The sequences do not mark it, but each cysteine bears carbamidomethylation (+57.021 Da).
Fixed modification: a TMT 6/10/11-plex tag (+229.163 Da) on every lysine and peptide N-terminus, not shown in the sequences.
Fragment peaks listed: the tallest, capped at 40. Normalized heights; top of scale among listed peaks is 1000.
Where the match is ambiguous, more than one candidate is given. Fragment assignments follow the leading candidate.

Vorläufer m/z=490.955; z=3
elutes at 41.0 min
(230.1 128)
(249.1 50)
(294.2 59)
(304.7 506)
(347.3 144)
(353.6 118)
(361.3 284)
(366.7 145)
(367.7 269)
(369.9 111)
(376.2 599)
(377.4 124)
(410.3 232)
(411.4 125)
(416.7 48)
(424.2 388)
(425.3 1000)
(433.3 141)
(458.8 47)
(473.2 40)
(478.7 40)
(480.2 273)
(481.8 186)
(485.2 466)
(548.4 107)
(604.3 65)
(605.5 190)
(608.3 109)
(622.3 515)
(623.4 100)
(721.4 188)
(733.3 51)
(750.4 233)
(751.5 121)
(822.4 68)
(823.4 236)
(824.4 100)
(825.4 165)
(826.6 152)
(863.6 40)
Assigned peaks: {"622.3": "y3 +MDK", "750.4": "y4 +Q", "863.6": "y5 +L", "480.2": "b2 +LH", "608.3": "b3 +Q", "304.7": "b3++", "721.4": "b4 +L", "361.3": "b4++", "425.3": "b5++ +Q", "548.4": "b7++ +MD", "473.2": "y2-H2O", "604.3": "y3-H2O", "733.3": "y4-NH3", "366.7": "y4-H2O++", "481.8": "b6-H2O++", "376.2": "y1 or y4++", "485.2": "parent-H2O+++", "623.4": "y3 isotope", "751.5": "y4 isotope"}
Best match: LHQLQMDK
Estimated confidence: firm
Calculated monoisotopic mass: 1469.8430 Da
Explained intensity: 63%
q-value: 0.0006
Order not fixed by the main ion series: L1-H2, M6-D7

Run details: The study's record names Homo sapiens and Mus musculus. Experimental condition: material: hippocampus; tmt channels: Ubqln2 knockout and wild type littermates mixed; method: TMT10-plex SPS-MS3, Orbitrap Fusion; fraction: 2. The sample was digested using trypsin. Fragmentation: CID. Low-resolution MS/MS; allow 0.5 m/z on fragment masses.